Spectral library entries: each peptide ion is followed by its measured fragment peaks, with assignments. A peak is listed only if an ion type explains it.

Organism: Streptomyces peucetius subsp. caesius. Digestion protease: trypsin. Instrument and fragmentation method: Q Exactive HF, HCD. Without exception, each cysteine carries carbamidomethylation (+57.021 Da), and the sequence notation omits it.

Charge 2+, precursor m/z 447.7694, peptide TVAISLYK
72.081 15 Imm-V
74.061 6 a(1)
84.081 4 Imm-K-NH3
86.097 13 Imm-L/I
129.102 9 y(1)-H2O
130.087 4 y(1)-NH3
136.076 8 Imm-Y
143.118 2 VA-CO internal
147.113 5 y(1)
157.134 3 AI-CO internal
171.113 1 VA internal
173.129 100 a(2)
183.113 1 b(2)-H2O
185.128 4 AI internal
201.123 20 b(2)
254.150 5 b(3)-H2O
272.160 10 b(3)
292.166 2 y(2)-H2O
310.176 14 y(2)
357.249 2 a(4)
364.187 1 SLY internal
367.235 6 b(4)-H2O
385.246 3 b(4)
423.262 3 y(3)
510.293 7 y(4)
623.379 3 y(5)
694.414 19 y(6)
ID confidence: 99%

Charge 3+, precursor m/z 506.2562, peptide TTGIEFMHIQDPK
110.072 17 Imm-H
120.081 9 Imm-F
129.103 45 y(1)-H2O
130.087 73 y(1)-NH3
131.081 2 TG-CO internal
141.066 6 TG-H2O internal
143.118 26 GI-CO internal
147.113 29 y(1)
159.076 6 TG internal
171.113 12 GI internal
175.107 30 a(2)
185.093 10 b(2)-H2O
203.102 12 b(2)
215.139 5 IE-CO internal
223.155 6 HI-CO internal
226.155 22 y(2)-H2O
227.137 2 y(2)-NH3
242.114 11 b(3)-H2O
243.135 3 IE internal
244.093 2 QD internal
244.166 100 y(2)
251.150 6 HI internal
260.123 3 b(3)
269.108 6 MH internal
300.155 5 GIE internal
382.191 2 MHI internal
416.176 5 FMH internal
447.226 2 GIEF internal
487.251 3 y(4)
494.237 18 HIQD internal
529.259 2 FMHI internal
545.218 5 EFMH internal
600.334 4 y(5)
737.395 4 y(6)
868.432 4 y(7)
1015.498 4 y(8)
1144.554 2 y(9)
1145.553 2 y(9) isotope
ID confidence: 99%

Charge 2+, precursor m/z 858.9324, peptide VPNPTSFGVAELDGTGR
120.081 9 Imm-F
158.093 7 y(1)-NH3
169.134 32 a(2)
171.113 14 VA internal
175.119 29 y(1)
181.097 5 PT-H2O internal
184.108 14 PN-CO internal
197.129 32 b(2)
199.108 15 PT internal
212.103 80 PN internal
228.135 15 GVA internal
232.141 8 y(2)
268.129 11 PTS-H2O internal
286.140 7 PTS internal
292.129 4 SFG internal
293.160 7 b(3)-H2O
294.146 6 b(3)-NH3
311.172 26 b(3)
373.181 5 y(4)-NH3
390.209 100 y(4)
393.177 7 TSFG internal
410.203 9 PNPT internal
433.209 4 PTSF internal
505.238 13 y(5)
509.270 5 b(5)
589.296 6 PTSFGV internal
618.322 22 y(6)
644.303 5 PNPTSF internal
694.847 7 y(14)-H2O²⁺
703.849 30 y(14)²⁺
747.364 23 y(7)
783.365 4 b(8)-NH3
800.396 13 b(8)
809.396 20 y(16)²⁺
818.400 63 y(8)
850.424 10 prec-NH3²⁺
899.456 5 b(9)
917.474 21 y(9)
956.489 6 y(10)-H2O
974.490 78 y(10)
1121.560 47 y(11)
1208.593 58 y(12)
1309.645 26 y(13)
1388.679 7 y(14)-H2O
1406.691 94 y(14)
1520.739 33 y(15)
ID confidence: 99%

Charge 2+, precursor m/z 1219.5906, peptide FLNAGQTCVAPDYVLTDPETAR
175.119 6 y(1)
186.087 5 NA internal
212.103 1 QT-H2O internal
213.087 2 PD internal
228.135 1 LN internal
230.113 1 QT internal
233.165 7 a(2)
243.109 2 NAG internal
246.157 2 y(2)
257.125 2 AGQ internal
260.107 1 CV internal
261.160 6 b(2)
262.086 2 TC internal
269.124 1 GQT-H2O internal
287.137 1 GQT internal
299.172 1 LNA internal
329.198 2 y(3)-H2O
331.143 1 CVA internal
347.204 6 y(3)
361.154 2 TCV internal
375.203 8 b(3)
376.151 1 PDY internal
418.243 1 a(4)
432.190 2 TCVA internal
446.239 4 b(4)
458.240 2 y(4)-H2O
476.250 1 y(4)
486.236 1 b(5)-NH3
503.262 2 b(5)
555.289 1 y(5)-H2O
556.278 2 y(5)-NH3
573.300 100 y(5)
614.297 3 b(6)-NH3
631.322 2 b(6)
670.312 2 y(6)-H2O
688.329 6 y(6)
714.354 2 b(7)-H2O
715.343 3 b(7)-NH3
732.364 2 b(7)
789.375 7 y(7)
902.457 12 y(8)
973.455 1 b(9)-H2O
974.443 2 b(9)-NH3
991.474 1 b(9)
1001.525 5 y(9)
1044.491 1 b(10)-H2O
1045.487 2 b(10)-NH3
1062.502 2 b(10)
1164.590 9 y(10)
1279.617 2 y(11)
1358.649 2 y(12)-H2O
1376.669 42 y(12)
1447.707 25 y(13)
1546.781 7 y(14)
1706.814 7 y(15)
1807.859 8 y(16)
1992.951 3 y(18)
ID confidence: 99%